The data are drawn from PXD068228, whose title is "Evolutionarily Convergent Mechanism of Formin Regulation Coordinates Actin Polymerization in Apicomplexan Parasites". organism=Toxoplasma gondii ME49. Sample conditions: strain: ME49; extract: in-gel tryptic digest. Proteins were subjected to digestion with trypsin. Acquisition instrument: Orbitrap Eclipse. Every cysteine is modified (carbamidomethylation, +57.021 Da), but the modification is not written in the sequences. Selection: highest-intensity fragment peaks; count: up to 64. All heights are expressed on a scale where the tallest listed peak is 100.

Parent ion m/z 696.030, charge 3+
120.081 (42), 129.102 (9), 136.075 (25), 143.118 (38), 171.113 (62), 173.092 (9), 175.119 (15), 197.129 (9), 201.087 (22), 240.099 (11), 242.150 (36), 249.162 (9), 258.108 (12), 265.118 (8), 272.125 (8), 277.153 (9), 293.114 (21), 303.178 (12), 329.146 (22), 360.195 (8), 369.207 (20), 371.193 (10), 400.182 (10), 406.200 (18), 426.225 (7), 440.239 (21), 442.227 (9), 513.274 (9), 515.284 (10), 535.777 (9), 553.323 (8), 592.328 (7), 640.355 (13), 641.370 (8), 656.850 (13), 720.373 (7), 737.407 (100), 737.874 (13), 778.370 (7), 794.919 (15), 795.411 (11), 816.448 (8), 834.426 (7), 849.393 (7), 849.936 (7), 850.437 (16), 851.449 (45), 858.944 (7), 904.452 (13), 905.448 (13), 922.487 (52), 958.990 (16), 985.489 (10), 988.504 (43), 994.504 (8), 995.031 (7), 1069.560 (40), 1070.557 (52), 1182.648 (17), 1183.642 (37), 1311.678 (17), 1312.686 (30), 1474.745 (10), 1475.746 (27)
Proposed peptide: VAAEQLYELFANPSLHQR
Certainty: firm, 99%
Molecular formula: C94H144N26O28
Matched intensity: 73%
From protein: Signal recognition particle receptor subunit beta (TGME49_264440, S8GH99)
Position in protein: 236-253
Protein's organism: Toxoplasma gondii
Ions assigned: {"120.081": "Imm-F", "136.075": "Imm-Y", "143.118": "a2", "171.113": "b2", "173.092": "AE-CO internal", "175.119": "y1", "201.087": "AE internal", "240.099": "EQ-H2O internal", "242.150": "b3", "249.162": "LY-CO internal", "258.108": "EQ internal", "265.118": "YE-CO internal", "272.125": "AAE internal", "277.153": "LY internal", "293.114": "YE internal", "303.178": "y2", "329.146": "AEQ internal", "369.207": "y6++", "371.193": "b4", "400.182": "AAEQ internal", "406.200": "LYE internal", "426.225": "y7++", "440.239": "y3", "442.227": "AEQL internal", "553.323": "y4", "640.355": "y5", "720.373": "y6-NH3", "737.407": "y6", "737.874": "y12++", "834.426": "y7-NH3", "849.936": "y14-NH3++", "851.449": "y7", "904.452": "b8", "905.448": "y8-NH3", "922.487": "y8", "985.489": "y17-NH3++", "1069.560": "y9", "1070.557": "y9 iso1", "1182.648": "y10", "1311.678": "y11", "1474.745": "y12"}